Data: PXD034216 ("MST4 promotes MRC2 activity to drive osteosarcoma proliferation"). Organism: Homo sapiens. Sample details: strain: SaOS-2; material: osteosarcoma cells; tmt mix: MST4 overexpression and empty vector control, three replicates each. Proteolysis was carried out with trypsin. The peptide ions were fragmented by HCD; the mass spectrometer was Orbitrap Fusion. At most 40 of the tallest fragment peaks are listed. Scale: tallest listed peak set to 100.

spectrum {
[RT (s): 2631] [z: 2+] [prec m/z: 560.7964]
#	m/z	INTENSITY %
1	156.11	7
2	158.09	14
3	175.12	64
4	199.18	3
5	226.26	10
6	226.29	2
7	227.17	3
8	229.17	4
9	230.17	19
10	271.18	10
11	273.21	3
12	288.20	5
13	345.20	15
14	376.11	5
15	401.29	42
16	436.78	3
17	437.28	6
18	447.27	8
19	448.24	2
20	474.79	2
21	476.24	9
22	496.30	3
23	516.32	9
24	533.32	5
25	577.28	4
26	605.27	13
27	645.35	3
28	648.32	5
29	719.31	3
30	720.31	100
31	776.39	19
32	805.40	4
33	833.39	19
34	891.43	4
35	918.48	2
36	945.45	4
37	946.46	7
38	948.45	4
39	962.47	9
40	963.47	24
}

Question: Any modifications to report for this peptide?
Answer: Yes, a TMT 6/10/11-plex tag on the N-terminus.

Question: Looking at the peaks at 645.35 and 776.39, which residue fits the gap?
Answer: The gap is 131.04, which matches methionine (M), residue mass 131.04.

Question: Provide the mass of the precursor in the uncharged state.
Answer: 1119.578 Da, i.e. (m/z − 1.00728) × 2.

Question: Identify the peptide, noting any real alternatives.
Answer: [TMT6plex]-DMEDLLR (confidence 99%)

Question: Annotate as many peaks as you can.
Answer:
m/z 175.12: y(1)
m/z 288.20: y(2)
m/z 401.29: y(3)
m/z 516.32: y(4)
m/z 645.35: y(5)
m/z 776.39: y(6)
m/z 345.20: b(1)
m/z 476.24: b(2)
m/z 605.27: b(3)
m/z 720.31: b(4)
m/z 833.39: b(5)
m/z 158.09: y(1)-NH3
m/z 271.18: y(2)-NH3
m/z 448.24: a(2)
m/z 577.28: a(3)
m/z 805.40: a(5)
m/z 199.18: LL-CO internal
m/z 227.17: LL internal
m/z 376.11: MED internal
m/z 230.17: cleaved tag

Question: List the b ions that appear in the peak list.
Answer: b1, b2, b3, b4 and b5.

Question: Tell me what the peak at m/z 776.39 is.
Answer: At m/z 776.39 the ion is y(6), which denotes the last 6 residues (MEDLLR), charge 1+.

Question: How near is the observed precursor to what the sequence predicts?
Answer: Against the calculated m/z of 560.7971, the error is -1.3 ppm.